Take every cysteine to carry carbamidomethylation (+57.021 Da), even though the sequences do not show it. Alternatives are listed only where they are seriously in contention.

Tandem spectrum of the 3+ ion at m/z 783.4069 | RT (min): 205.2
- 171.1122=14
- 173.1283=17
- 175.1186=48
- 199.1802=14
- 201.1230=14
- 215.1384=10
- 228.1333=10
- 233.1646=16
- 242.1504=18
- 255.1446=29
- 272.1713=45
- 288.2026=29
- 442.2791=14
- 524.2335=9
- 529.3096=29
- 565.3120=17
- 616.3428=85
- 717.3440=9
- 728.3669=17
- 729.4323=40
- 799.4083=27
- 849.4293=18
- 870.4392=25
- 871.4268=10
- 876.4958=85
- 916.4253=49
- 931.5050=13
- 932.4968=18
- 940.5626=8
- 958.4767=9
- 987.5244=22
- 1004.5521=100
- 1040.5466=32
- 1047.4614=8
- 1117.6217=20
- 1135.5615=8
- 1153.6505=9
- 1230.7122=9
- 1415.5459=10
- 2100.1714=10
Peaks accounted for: 1004.5521 is y9, 616.3428 is y6, 876.4958 is y8, 916.4253 is b9, 175.1186 is y1, 272.1713 is y2, 729.4323 is y7, 529.3096 is y5, 255.1446 is y2-NH3, 987.5244 is y9-NH3, 1117.6217 is y10, 242.1504 is int. LQ, 173.1283 is int. IS-CO, 201.1230 is int. IS, 442.2791 is y4, 171.1122 is b2, 1230.7122 is y11, 1047.4614 is b10
Peptide: VAMQDATAQMALLQFISSGLPR (confidence 99%)
Modifications: none
Formula: C102H170N28O31S2
Calculated monoisotopic mass: 2347.2028 Da
Error: -1.7 ppm
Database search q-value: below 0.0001
Measured neutral mass: 2347.199 Da
Order not fixed by the main ion series: V1-A2, M3-Q9, G19-L20

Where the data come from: The specimen is from Schistosoma mansoni. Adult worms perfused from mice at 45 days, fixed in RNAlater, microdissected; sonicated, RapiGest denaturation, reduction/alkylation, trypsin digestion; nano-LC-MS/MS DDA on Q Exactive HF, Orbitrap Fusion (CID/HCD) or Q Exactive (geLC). Conditions of this sample: material: male head; time: adult, 45 days after mouse infection; sex: male. Digestion protease: trypsin.